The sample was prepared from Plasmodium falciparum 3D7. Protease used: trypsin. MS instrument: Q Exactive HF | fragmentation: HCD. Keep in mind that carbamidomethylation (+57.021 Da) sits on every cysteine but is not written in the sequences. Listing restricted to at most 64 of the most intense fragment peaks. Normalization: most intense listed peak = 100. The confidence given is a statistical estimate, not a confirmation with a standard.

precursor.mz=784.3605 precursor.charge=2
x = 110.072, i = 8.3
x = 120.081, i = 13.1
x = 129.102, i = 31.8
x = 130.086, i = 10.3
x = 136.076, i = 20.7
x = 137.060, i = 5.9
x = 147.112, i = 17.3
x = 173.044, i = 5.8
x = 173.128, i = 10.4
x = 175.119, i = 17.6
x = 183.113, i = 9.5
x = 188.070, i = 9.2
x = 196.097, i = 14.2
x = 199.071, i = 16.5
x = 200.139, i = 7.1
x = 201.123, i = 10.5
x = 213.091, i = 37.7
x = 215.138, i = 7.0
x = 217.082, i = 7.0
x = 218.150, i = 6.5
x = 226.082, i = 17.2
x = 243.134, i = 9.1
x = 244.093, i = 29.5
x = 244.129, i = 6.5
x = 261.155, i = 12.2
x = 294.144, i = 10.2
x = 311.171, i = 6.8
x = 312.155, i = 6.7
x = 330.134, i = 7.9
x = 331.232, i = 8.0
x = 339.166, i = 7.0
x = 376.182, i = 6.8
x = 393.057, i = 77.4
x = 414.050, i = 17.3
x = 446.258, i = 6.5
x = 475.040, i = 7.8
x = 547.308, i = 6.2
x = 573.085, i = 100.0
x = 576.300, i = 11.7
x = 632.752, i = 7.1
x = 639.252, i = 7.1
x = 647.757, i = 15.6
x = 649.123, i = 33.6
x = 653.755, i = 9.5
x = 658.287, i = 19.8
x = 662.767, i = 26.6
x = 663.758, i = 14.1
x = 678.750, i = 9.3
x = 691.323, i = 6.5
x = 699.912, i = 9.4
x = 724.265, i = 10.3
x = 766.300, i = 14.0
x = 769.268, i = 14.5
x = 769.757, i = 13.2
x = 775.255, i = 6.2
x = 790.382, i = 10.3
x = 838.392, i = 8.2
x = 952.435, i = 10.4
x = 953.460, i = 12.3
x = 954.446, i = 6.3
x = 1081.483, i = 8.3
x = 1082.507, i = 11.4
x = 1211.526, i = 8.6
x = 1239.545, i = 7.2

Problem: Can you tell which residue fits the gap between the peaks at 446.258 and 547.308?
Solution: The separation is 101.050, consistent with threonine (T) at residue mass 101.048.

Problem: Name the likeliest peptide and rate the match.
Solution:
- ENLEEYNETDLAK (confidence 99%)

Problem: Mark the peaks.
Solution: 129.102 (y1-H2O); 130.086 (y1-NH3); 136.076 (Y immonium); 147.112 (y1); 200.139 (y2-H2O); 201.123 (y2-NH3); 218.150 (y2); 226.082 (b2-H2O); 244.093 (b2); 331.232 (y3); 339.166 (b3-H2O); 446.258 (y4); 547.308 (y5); 790.382 (y7); 953.460 (y8); 1082.507 (y9); 1211.526 (y10)

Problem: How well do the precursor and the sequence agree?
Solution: The calculated m/z equals 784.3597; accordingly, the error equals +1.0 ppm.